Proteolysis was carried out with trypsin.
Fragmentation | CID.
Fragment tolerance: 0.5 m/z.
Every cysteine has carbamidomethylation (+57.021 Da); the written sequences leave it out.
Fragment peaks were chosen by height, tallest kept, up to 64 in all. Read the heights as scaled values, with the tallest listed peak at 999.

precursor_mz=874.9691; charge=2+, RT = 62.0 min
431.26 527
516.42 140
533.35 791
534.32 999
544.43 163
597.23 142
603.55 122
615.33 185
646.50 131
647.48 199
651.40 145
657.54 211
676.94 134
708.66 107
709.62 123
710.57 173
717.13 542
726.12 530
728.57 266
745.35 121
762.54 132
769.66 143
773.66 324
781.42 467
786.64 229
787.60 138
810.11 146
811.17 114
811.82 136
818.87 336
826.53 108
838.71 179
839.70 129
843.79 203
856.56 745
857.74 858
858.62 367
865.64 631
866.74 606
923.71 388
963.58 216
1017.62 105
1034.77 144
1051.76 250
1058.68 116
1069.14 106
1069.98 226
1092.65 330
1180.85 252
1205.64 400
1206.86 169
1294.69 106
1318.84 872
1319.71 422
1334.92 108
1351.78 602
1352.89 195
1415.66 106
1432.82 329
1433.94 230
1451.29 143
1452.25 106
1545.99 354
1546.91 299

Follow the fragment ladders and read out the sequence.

The neutral mass calculated from the precursor m/z 874.9691 and charge 2+ is 1747.924 Da.

y ions, from the C-terminus, starting at water plus a proton (19.018):
y ion 431.26: +412.24 = a stretch of undetermined residues
y ion 544.43: +113.17 = L/I
y ion 657.54: +113.11 = L/I
y ion 786.64: +129.10 = E
y ion 923.71: +137.07 = H
y ion 1051.76: +128.05 = K/Q
y ion 1180.85: +129.09 = E
y ion 1294.69: +113.84 = N
y ion 1351.78: +57.09 = G
From the end of the y ladder to the whole peptide (MH+): 397.15 = a stretch of undetermined residues

b ions in order from the N-terminus, measured from a proton (1.007):
b ion 826.53: +825.52 = a stretch of undetermined residues
b ion 963.58: +137.05 = H
b ion 1092.65: +129.07 = E
b ion 1205.64: +112.99 = L/I
b ion 1318.84: +113.20 = L/I
b ion 1432.82: +113.98 = N
b ion 1545.99: +113.17 = L/I
The whole peptide (MH+ - H2O) lies 184.93 above the last b ion, matching a gap consistent with A + N, or G + K/Q

The steps fix {397.15}GNE(K/Q)HELLNL{184.93}, where a mass stands for residues that they leave open. Any L could be I.

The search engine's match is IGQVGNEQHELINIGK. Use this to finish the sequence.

397.15: IGQV, 397.233 by calculation
184.93: GK, 185.116 by calculation
The whole peptide comes to 1747.922 Da, against 1747.924 measured.

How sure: confident
Peak assignments:
m/z 431.26: y4
m/z 544.43: y5
m/z 603.55: b11++
m/z 657.54: y6
m/z 717.13: b13++ or y13-H2O++
m/z 726.12: y13++
m/z 769.66: y7-NH3
m/z 773.66: b14++
m/z 786.64: y7
m/z 787.60: y7 isotope
m/z 818.87: y15++
m/z 826.53: b8
m/z 865.64: precursor-H2O++
m/z 923.71: y8
m/z 963.58: b9
m/z 1051.76: y9
m/z 1092.65: b10
m/z 1180.85: y10
m/z 1205.64: b11
m/z 1294.69: y11
m/z 1318.84: b12
m/z 1319.71: b12 isotope
m/z 1351.78: y12
m/z 1352.89: y12 isotope
m/z 1432.82: b13
m/z 1433.94: b13 isotope
m/z 1545.99: b14
m/z 1546.91: b14 isotope